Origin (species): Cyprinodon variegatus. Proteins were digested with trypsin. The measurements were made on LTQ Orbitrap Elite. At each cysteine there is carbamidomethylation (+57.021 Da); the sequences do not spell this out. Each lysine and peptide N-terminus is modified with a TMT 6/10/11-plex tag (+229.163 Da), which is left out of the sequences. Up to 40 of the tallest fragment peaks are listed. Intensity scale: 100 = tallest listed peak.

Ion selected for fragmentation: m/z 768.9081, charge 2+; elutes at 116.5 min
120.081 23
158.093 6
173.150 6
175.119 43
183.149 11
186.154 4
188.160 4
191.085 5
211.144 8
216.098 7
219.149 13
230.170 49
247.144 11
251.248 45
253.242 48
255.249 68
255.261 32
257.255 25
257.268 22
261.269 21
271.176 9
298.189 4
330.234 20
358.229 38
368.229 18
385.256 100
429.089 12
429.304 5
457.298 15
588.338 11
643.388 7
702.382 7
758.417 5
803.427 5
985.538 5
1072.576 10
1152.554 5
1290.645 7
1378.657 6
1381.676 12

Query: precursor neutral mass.
The value is 1535.802 Da, the product of (m/z − 1.00728) and 2.

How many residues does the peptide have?
11 residues in total.

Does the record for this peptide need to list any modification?
No, none.

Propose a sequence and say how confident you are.
QVMNTSFDPLR (confidence 0.99)

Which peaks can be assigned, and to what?
120.081 immonium F; 158.093 y1-NH3; 175.119 y1; 183.149 PL-CO internal; 211.144 PL internal; 216.098 NT internal; 230.170 tag ion; 271.176 y2-NH3; 330.234 a1; 358.229 b1; 368.229 y3-NH3; 385.256 y3; 429.304 a2; 457.298 b2; 588.338 b3; 702.382 b4; 803.427 b5; 1152.554 b8